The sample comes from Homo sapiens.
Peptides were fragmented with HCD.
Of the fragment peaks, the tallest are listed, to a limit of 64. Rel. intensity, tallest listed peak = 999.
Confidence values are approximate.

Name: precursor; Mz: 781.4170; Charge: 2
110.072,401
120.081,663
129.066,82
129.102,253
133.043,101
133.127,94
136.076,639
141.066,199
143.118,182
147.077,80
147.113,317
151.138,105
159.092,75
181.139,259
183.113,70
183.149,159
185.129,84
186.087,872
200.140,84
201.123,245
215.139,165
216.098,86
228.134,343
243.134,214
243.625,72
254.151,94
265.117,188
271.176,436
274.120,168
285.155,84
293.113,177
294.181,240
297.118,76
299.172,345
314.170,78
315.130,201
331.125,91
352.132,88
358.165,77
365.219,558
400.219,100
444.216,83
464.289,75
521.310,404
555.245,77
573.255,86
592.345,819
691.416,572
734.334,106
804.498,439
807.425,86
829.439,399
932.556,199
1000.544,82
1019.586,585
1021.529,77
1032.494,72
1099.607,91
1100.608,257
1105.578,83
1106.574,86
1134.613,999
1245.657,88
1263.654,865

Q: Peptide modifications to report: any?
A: None to report.

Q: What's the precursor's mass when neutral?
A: A neutral mass of 1560.819 Da follows from (m/z − 1.00728) × 2.

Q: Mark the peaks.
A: 120.081: imm(F), 129.066: internal-GA, 129.102: y1-H2O, 147.113: y1, 185.129: internal-AL, 186.087: b3, 215.139: internal-LE-CO, 216.098: internal-SQ, 228.134: internal-VAG, 243.134: internal-LE, 271.176: a4, 294.181: y2, 299.172: b4, 314.170: internal-ALE, 331.125: internal-DSQ, 365.219: y3, 464.289: y4, 521.310: y5, 592.345: y6, 691.416: y7, 804.498: y8, 932.556: y9, 1019.586: y10, 1134.613: y11, 1245.657: y12-H2O, 1263.654: y12

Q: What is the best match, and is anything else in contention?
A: {"GGALEDSQLVAGVAFK": 0.99}

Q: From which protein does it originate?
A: T-complex protein 1 subunit eta (CCT7, Q99832), residues 202 to 217.